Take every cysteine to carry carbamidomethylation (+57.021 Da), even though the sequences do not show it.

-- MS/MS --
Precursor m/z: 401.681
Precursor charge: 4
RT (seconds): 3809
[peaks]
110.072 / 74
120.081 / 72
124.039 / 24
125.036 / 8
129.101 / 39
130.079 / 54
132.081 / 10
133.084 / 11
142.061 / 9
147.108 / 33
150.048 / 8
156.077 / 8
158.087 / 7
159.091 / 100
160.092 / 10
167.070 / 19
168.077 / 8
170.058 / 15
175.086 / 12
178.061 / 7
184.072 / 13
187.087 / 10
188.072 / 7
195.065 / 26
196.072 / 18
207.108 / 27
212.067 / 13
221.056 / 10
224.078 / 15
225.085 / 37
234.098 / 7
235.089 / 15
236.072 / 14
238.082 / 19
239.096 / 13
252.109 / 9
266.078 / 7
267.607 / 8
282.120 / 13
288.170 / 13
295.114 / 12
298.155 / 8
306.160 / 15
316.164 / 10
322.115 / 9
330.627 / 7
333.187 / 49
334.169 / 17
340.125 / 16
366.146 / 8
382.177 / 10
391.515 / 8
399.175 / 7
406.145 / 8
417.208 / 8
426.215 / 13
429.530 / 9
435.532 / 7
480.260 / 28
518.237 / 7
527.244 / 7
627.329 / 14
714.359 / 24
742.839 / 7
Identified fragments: imm H = 110.072, imm F = 120.081, y1-H2O = 129.101, imm W = 159.091, b2-NH3 = 212.067, internal GGH = 252.109, b6-NH3^2 = 267.607, b3-H2O = 282.120, y2-NH3 = 316.164, b4-NH3 = 340.125, internal SFF = 382.177, y6-H2O^2 = 417.208, y6^2 = 426.215, y11^3 = 435.532, y3 = 480.260, y8-H2O^2 = 518.237, y8^2 = 527.244, y4 = 627.329, y5 = 714.359
Potential peptides:
#1 NNAGGHSN(deam)HSFFWK (probable)
Modifications: deamidation on N8
Molecular formula: C72H94N22O21
Cleavages seen: 6 of 13
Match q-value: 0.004
Neutral mass: 1602.695 Da

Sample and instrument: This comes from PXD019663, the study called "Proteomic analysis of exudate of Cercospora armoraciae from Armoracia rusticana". The biological material was derived from Cercospora armoraciae. This study characterises the proteins in droplet exudate produced by the horseradish leaf spot pathogen Cercospora armoraciae grown on potato dextrose agar, to explore the exudate's possible role in virulence. A single pooled exudate sample was analysed by shotgun proteomics, with no comparison groups. Sample conditions: material: hyphal exudate droplets; medium: potato dextrose agar; time: 20 days growth. Enzymatic digestion was performed using trypsin. Acquisition was done on Orbitrap Fusion Lumos.